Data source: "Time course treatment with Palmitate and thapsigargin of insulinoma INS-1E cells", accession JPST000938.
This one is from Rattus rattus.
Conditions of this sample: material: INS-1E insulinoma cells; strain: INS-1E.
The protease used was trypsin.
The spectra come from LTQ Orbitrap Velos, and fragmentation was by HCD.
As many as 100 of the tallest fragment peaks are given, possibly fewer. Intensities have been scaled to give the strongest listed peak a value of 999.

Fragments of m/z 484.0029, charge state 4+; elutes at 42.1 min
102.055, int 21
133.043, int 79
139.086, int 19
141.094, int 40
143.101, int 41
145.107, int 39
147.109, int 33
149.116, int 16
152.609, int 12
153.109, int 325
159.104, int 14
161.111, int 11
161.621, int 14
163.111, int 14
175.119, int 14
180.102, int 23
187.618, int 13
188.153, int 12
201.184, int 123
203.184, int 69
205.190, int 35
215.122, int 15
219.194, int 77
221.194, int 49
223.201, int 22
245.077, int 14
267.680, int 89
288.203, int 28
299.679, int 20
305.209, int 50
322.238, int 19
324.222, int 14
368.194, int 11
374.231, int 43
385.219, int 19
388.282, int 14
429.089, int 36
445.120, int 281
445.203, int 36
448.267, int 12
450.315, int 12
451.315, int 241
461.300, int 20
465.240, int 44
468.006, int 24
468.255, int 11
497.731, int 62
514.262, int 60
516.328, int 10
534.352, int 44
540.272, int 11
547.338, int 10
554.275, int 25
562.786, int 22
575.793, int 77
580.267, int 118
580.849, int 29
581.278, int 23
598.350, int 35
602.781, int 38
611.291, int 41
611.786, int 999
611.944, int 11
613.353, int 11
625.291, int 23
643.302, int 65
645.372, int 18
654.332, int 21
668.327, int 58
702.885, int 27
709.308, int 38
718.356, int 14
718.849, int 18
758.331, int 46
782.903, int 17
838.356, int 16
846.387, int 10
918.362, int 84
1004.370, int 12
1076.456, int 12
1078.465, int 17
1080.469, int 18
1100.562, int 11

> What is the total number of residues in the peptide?
10 residues in total.

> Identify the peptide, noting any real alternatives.
[iTRAQ8plex]-C[Carbamidomethyl]DEERLDIM[Oxidation]K[iTRAQ8plex] (0.99)

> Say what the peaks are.
451.32 y1+ | 598.35 y2+ | 299.68 y2++ | 465.24 b1+ | 580.27 b2+ | 709.31 b3+ | 838.36 b4+ | 497.73 b5++ | 554.28 b6++ | 611.79 b7++ | 668.33 b8++ | 534.35 y2-CH4SO+ | 267.68 y2-CH4SO++ | 602.78 b7-H2O++ | 468.01 p-CH4SO++++ | 385.22 internal-RLD | 514.26 internal-ERLD | 102.06 imm(E) | 133.04 imm(C(cam)) | 305.21 intact tag | 468.26 p-CH4SO++++ iso1 | 581.28 b2+ iso1